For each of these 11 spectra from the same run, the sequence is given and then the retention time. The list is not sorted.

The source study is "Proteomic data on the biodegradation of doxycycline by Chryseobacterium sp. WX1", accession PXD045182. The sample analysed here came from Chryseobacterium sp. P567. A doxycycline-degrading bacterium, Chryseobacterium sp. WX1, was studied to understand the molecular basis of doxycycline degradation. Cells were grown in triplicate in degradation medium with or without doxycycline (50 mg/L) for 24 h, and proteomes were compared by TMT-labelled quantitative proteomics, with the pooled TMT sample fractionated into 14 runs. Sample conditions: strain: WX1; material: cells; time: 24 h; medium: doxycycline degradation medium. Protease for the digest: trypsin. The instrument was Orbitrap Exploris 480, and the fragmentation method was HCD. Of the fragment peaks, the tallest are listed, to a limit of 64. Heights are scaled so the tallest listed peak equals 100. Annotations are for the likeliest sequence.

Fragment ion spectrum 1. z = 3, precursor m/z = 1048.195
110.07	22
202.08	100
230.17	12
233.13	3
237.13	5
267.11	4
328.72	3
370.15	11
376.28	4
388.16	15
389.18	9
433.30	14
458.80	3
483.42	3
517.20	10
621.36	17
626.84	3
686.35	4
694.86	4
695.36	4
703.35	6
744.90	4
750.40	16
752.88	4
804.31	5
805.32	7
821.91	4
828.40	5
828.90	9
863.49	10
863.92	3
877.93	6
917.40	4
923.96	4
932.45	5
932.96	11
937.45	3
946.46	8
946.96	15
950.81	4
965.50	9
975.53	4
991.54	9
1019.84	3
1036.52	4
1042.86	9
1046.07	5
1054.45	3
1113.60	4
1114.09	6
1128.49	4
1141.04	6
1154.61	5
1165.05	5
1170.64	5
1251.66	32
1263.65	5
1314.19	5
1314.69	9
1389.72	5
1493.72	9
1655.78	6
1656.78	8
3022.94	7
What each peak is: y1 at 376.28; y2 at 433.30; y4 at 621.36; y5 at 750.40; y6 at 863.49; y7 at 991.54; y8 at 1154.61; y9 at 1251.66; y10++ at 694.86; y15++ at 1113.60; b3 at 388.16; b4 at 517.20; b7 at 804.31; b8 at 917.40; b9 at 1054.45; b12 at 1655.78; b12++ at 828.40; b13++ at 877.93; b14++ at 946.46; y10-NH3++ at 686.35; b3-H2O at 370.15; b14-H2O++ at 937.45; int PYQ at 389.18; immonium H at 110.07; intact tag at 230.17; y10++ isotope at 695.36; b12++ isotope at 828.90; b14++ isotope at 946.96; y15++ isotope at 1114.09; b12 isotope at 1656.78
Matches:
#1 SYHETGEIHK[+229.1629]EDVHPYQIEGMGK[+229.1629] (prob. 0.99)
tR = 22.9 min

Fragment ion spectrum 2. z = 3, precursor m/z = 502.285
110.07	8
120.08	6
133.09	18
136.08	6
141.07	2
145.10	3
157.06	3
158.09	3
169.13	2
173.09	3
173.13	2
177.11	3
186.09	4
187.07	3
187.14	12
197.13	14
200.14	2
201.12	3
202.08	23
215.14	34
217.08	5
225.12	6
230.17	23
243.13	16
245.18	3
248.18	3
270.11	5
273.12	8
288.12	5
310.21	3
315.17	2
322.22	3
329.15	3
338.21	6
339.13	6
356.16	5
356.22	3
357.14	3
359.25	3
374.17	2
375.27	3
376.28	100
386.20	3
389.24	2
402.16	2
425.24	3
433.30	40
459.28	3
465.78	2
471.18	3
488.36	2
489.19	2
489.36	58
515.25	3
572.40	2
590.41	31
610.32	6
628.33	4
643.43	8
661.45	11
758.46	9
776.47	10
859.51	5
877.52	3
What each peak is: y1 at 376.28; y2 at 489.36; y2++ at 245.18; y3 at 590.41; y4 at 661.45; y5 at 776.47; y6 at 877.52; b2 at 243.13; b3 at 356.22; b6 at 628.33; y1-NH3 at 359.25; y3-H2O at 572.40; y4-H2O at 643.43; y4-H2O++ at 322.22; y5-H2O at 758.46; y6-H2O at 859.51; y7-H2O++ at 465.78; b2-H2O at 225.12; b3-H2O at 338.21; b4-H2O at 425.24; b6-H2O at 610.32; a2 at 215.14; int AT-CO at 145.10; int NA-CO at 158.09; int AT at 173.09; int IS-CO at 173.13; int NA at 186.09; int DA at 187.07; int IS at 201.12; int TD at 217.08; int ATD-H2O at 270.11; int SNA at 273.12; int ATD at 288.12; int ISN at 315.17; int SNAT at 374.17; int ISNA at 386.20; int NATD at 402.16; intact tag at 230.17
Matches:
#1 ELISNATDATLK[+229.1629] (prob. 0.99)
tR = 25.4 min

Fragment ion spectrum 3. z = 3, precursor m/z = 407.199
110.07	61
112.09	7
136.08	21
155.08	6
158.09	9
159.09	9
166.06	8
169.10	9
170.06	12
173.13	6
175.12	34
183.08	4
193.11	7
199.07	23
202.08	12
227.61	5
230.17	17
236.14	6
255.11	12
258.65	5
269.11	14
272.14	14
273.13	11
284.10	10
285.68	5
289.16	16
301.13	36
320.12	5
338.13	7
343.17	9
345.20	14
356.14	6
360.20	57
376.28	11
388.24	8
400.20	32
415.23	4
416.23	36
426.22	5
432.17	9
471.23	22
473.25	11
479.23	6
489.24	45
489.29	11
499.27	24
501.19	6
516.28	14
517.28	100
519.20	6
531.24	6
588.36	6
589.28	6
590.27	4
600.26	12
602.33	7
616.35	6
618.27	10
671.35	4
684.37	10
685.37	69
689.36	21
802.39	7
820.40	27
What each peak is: y1 at 175.12; y2 at 289.16; y3 at 360.20; y4 at 489.24; y5 at 602.33; y6 at 689.36; y7 at 820.40; y8++ at 479.23; b3 at 400.20; b4 at 531.24; b5 at 618.27; y1-NH3 at 158.09; y2-NH3 at 272.14; y3-NH3 at 343.17; y4-H2O at 471.23; y6-H2O at 671.35; y7-H2O at 802.39; b5-H2O at 600.26; a5 at 590.27; int HM at 269.11; int YH-CO at 273.13; int YH at 301.13; int HMS-H2O at 338.13; int HMS at 356.14; int YHM at 432.17; int YHMS at 519.20; immonium H at 110.07; immonium R-NH3 at 112.09; immonium Y at 136.08
Matches:
#1 VYHMSLEANR (prob. 0.99)
tR = 15.5 min

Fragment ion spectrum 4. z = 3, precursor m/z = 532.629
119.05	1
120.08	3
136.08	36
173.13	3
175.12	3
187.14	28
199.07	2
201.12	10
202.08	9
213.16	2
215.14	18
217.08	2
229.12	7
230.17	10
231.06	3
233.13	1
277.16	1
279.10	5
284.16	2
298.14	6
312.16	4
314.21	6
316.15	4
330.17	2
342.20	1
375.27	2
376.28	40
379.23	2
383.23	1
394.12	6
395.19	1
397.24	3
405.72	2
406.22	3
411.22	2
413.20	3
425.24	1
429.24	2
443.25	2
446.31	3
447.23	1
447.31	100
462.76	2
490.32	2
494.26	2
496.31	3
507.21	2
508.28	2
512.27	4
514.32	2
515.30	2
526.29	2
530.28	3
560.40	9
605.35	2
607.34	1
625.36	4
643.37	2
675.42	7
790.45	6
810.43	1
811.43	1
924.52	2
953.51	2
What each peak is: y1 at 376.28; y2 at 447.31; y3 at 560.40; y4 at 675.42; y5 at 790.45; y6 at 953.51; b2 at 215.14; b3 at 314.21; b4 at 443.25; b5 at 530.28; b6 at 643.37; b4-H2O at 425.24; b5-H2O at 512.27; b6-H2O at 625.36; a2 at 187.14; int SL-CO at 173.13; int ES-H2O at 199.07; int SL at 201.12; int LV at 213.16; int ES at 217.08; int VE at 229.12; int DD at 231.06; int LY at 277.16; int YD at 279.10; int VES-H2O at 298.14; int ESL-H2O at 312.16; int VES at 316.15; int ESL at 330.17; int LVE at 342.20; int YDD at 394.12; int LVES at 429.24; int LYDD at 507.21; immonium Y at 136.08; intact tag at 230.17
Matches:
#1 TLVESLYDDIAK[+229.1629] (prob. 0.99)
tR = 39.5 min

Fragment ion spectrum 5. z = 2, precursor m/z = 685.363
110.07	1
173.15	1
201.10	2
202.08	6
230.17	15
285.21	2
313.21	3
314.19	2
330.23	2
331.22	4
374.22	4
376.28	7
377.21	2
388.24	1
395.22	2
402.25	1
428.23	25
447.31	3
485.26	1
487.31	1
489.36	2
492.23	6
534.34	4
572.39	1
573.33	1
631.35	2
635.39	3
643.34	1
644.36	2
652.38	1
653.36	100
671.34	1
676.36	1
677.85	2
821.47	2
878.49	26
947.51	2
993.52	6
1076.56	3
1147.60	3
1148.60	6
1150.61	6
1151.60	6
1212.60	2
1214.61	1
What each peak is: y1 at 376.28; y2 at 447.31; y3 at 534.34; y4 at 635.39; y5 at 821.47; y6 at 878.49; y7 at 993.52; b1 at 377.21; b2 at 492.23; b2-CH4SO at 428.23; b3-CH4SO at 485.26; b4-CH4SO at 671.34; precursor-CH4SO++ at 653.36; precursor-H2O++ at 676.36; intact tag at 230.17
Matches:
#1 [+229.1629]-M[+15.9949]N[+0.9840]GWTSAK[+229.1629] (prob. 0.99)
tR = 22.4 min

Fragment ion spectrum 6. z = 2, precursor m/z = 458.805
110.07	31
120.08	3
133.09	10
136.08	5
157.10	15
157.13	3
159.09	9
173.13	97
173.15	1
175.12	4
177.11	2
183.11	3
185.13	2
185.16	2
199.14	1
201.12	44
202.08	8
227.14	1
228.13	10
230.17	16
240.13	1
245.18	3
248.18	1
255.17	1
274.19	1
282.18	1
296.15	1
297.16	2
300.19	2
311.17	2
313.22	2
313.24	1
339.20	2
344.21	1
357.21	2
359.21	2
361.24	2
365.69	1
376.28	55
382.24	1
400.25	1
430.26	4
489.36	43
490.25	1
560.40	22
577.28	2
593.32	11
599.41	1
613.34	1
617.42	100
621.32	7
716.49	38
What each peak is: y1 at 376.28; y2 at 489.36; y3 at 560.40; y4 at 617.42; y5 at 716.49; b2 at 201.12; b3 at 300.19; b4 at 357.21; y4-H2O at 599.41; b2-H2O at 183.11; b3-H2O at 282.18; b4-H2O at 339.20; a2 at 173.13; int VG at 157.10; int AL-CO at 157.13; int AL at 185.13; int VGA at 228.13; intact tag at 230.17
Matches:
#1 SIVGALK[+229.1629] (prob. 0.98)
tR = 24.2 min

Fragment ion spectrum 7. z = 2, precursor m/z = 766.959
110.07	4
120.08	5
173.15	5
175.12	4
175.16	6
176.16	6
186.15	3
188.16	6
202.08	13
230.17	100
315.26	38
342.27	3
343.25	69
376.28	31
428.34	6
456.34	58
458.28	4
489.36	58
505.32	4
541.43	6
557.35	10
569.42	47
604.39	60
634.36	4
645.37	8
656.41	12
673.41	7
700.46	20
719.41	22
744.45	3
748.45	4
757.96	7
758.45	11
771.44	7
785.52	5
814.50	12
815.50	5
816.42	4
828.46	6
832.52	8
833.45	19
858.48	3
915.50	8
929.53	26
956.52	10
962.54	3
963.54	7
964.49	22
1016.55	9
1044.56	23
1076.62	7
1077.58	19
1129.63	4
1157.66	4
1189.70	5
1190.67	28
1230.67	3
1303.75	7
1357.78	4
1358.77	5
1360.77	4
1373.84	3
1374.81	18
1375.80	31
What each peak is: y1 at 376.28; y2 at 489.36; y3 at 604.39; y4 at 719.41; y5 at 833.45; y6 at 964.49; y7 at 1077.58; y8 at 1190.67; b1 at 343.25; b2 at 456.34; b3 at 569.42; b4 at 700.46; b5 at 814.50; b6 at 929.53; b7 at 1044.56; y5-NH3 at 816.42; a1 at 315.26; a2 at 428.34; a3 at 541.43; precursor-H2O++ at 757.96; precursor-NH3++ at 758.45; intact tag at 230.17
Matches:
#1 [+229.1629]-ILLMNN[+0.9840]DLK[+229.1629] (prob. 0.99)
tR = 38.8 min

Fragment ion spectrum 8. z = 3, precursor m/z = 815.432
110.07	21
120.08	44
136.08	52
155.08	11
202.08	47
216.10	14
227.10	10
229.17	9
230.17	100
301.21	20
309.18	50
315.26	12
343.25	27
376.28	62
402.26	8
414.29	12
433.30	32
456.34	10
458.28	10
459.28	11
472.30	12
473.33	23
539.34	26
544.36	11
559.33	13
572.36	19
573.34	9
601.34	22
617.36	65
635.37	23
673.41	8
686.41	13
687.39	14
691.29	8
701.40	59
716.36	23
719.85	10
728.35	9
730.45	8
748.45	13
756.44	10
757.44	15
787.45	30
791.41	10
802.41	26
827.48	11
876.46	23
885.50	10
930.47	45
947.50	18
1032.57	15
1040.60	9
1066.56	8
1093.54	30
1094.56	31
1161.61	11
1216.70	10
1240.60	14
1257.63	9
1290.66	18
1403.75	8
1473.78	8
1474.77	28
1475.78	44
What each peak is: y1 at 376.28; y2 at 433.30; y3 at 635.37; y4 at 748.45; b2 at 458.28; b3 at 559.33; b4 at 687.39; b5 at 802.41; b6 at 930.47; b7 at 1093.54; b8 at 1240.60; y3-H2O at 617.36; y4-H2O at 730.45; immonium F at 120.08; immonium Y at 136.08; intact tag at 230.17
Matches:
#1 [+229.1629]-DLTQDQYFNTLQLW[+15.9949]GK[+229.1629] (prob. 0.90)
tR = 39.1 min

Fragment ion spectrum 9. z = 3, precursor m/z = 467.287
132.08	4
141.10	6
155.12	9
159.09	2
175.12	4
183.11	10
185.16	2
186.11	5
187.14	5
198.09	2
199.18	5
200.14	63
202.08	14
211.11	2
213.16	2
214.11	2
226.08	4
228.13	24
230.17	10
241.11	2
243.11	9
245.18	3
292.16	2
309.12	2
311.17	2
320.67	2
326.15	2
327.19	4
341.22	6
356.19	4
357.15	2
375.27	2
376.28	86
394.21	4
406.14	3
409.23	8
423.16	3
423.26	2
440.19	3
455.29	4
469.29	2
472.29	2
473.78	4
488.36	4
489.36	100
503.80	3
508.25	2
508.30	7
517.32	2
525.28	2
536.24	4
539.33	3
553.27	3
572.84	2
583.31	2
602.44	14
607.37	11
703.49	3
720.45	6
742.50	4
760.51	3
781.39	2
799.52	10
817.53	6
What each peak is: y1 at 376.28; y2 at 489.36; y2++ at 245.18; y3 at 602.44; y4 at 703.49; y5 at 760.51; y6 at 817.53; b2 at 228.13; b3 at 341.22; b5 at 583.31; y5-H2O at 742.50; y6-H2O at 799.52; b2-NH3 at 211.11; b8-NH3 at 781.39; a2 at 200.14; int NQ at 243.11; int INQ at 356.19; int NQGG at 357.15; intact tag at 230.17
Matches:
#1 NIINQGGTILK[+229.1629] (prob. 0.99)
tR = 28.4 min

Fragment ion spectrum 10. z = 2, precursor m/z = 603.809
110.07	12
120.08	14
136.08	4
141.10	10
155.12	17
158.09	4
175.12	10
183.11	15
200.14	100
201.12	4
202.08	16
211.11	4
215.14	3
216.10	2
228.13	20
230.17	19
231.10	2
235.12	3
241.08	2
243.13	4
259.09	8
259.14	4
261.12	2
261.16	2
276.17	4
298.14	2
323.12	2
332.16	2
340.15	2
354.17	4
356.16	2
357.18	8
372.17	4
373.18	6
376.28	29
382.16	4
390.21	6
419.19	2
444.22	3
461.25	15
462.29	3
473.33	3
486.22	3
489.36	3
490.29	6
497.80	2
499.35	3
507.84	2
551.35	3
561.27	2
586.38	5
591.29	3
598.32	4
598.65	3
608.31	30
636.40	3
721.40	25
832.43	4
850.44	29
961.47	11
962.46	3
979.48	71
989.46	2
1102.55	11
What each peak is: y1 at 175.12; y2 at 276.17; y3 at 390.21; y4 at 461.25; y5 at 608.31; y6 at 721.40; y7 at 850.44; y8 at 979.48; b2 at 228.13; b3 at 357.18; b4 at 486.22; y1-NH3 at 158.09; y2-NH3 at 259.14; y3-NH3 at 373.18; y4-NH3 at 444.22; y5-NH3 at 591.29; y7-H2O at 832.43; y8-H2O at 961.47; y8-NH3 at 962.46; b2-NH3 at 211.11; b3-NH3 at 340.15; a2 at 200.14; int IE-CO at 215.14; int NT at 216.10; int EE-CO at 231.10; int EE-H2O at 241.08; int IE at 243.13; int EE at 259.09; int LF at 261.16; int IEE-H2O at 354.17; int IEE at 372.17; immonium F at 120.08
Matches:
#1 NIEELFANTR (prob. 0.99)
tR = 31.5 min

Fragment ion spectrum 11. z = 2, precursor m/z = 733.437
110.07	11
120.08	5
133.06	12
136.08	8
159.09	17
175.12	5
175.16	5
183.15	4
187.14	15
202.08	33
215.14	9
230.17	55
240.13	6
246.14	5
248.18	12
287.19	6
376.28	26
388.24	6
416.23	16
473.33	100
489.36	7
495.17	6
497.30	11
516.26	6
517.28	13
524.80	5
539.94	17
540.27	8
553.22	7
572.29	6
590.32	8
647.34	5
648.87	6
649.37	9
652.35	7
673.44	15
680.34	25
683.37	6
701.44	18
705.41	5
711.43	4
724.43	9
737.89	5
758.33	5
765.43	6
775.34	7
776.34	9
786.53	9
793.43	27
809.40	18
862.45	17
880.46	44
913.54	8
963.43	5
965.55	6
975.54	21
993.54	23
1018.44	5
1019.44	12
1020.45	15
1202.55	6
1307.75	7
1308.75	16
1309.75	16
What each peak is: y1 at 376.28; y2 at 473.33; y4 at 673.44; y5 at 786.53; b1 at 287.19; b2 at 416.23; b3 at 517.28; b4 at 680.34; b5 at 793.43; b6 at 880.46; b7 at 993.54; b6-H2O at 862.45; b7-H2O at 975.54; a2 at 388.24; a4 at 652.35; a5 at 765.43; a7 at 965.55; precursor-H2O++ at 724.43; immonium Y at 136.08; intact tag at 230.17
Matches:
#1 [+229.1629]-GETYISIPK[+229.1629] (prob. 0.99)
tR = 31.9 min